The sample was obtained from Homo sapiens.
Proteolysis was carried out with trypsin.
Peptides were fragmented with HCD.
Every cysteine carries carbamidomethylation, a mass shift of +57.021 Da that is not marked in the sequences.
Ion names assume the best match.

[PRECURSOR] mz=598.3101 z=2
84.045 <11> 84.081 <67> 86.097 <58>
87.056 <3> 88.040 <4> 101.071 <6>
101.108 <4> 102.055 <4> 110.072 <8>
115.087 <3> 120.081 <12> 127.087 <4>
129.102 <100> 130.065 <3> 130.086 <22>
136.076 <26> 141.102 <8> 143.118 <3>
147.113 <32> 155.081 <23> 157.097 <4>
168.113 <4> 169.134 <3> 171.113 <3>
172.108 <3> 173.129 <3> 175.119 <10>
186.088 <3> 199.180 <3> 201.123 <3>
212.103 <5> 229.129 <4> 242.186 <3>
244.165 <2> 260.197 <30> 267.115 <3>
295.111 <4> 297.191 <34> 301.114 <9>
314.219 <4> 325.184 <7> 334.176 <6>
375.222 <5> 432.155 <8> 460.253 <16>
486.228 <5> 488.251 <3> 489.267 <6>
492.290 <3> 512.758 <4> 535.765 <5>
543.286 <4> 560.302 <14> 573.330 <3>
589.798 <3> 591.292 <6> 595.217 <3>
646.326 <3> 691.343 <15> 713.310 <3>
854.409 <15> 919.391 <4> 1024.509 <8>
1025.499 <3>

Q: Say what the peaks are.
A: 147.113 is y1 +K; 260.197 is y2 +L; 375.222 is y3 +D; 489.267 is y4 +N; 560.302 is y5 +A; 691.343 is y6 +M; 854.409 is y7 +Y; 1024.509 is y9 +GL; 512.758 is y9++; 172.108 is b1 +(carb)-K; 229.129 is b2 +G; 129.102 is y1-H2O; 130.086 is y1-NH3; 242.186 is y2-H2O; 212.103 is b2-NH3; 325.184 is b3-NH3; 488.251 is b4-NH3; 919.391 is b8-NH3; 314.219 is a3; 589.798 is parent-NH3++; 301.114 is int(AND); 334.176 is int(GLY); 432.155 is int(MAND); 84.081 is Imm-K-NH3; 86.097 is Imm-L/I; 87.056 is Imm-N; 88.040 is Imm-D; 101.108 is Imm-K; 136.076 is Imm-Y

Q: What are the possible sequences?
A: (carb)-KGLYMANDLK
Assignment confidence: 99%

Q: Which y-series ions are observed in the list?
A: y1, y2, y3, y4, y5, y6, y7 and y9.